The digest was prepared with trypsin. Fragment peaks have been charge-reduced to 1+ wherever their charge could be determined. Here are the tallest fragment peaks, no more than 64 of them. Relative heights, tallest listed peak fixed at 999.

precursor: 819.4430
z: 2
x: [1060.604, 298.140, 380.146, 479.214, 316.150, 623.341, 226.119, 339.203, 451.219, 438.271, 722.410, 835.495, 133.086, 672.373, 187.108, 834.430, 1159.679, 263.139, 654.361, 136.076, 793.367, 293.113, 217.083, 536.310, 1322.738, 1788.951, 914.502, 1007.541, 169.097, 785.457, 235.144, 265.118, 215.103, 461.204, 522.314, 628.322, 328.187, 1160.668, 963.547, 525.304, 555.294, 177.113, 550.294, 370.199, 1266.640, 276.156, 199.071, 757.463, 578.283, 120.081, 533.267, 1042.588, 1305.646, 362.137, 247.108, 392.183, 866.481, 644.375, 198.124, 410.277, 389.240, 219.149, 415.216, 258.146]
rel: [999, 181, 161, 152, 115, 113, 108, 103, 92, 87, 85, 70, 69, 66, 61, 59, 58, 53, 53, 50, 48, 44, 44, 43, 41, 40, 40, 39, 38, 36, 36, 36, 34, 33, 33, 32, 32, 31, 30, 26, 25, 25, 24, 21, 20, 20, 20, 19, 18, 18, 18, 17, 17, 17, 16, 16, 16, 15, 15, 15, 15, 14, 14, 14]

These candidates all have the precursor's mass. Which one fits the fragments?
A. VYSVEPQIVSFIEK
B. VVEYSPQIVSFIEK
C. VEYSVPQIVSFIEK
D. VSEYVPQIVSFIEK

Choose D, VSEYVPQIVSFIEK.

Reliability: 99%
Annotation:
1060.604 y9
298.140 b3-18
380.146 SEY internal
479.214 b4
316.150 b3
623.341 y5
226.119 PQ internal
339.203 PQI internal
451.219 a4
438.271 VPQI internal
722.410 y6
835.495 y7
672.373 PQIVSF internal
187.108 b2
1159.679 y10
263.139 YV internal
136.076 immonium Y
293.113 EY internal
217.083 SE internal
536.310 y4
1322.738 y11
169.097 b2-18
235.144 YV-28 internal
265.118 EY-28 internal
461.204 b4-18
963.547 y8
525.304 PQIVS internal
276.156 y2
199.071 SE-18 internal
578.283 b5
120.081 immonium F
1042.588 y9-18
362.137 SEY-18 internal
392.183 EYV internal
198.124 PQ-28 internal
389.240 y3
258.146 y2-18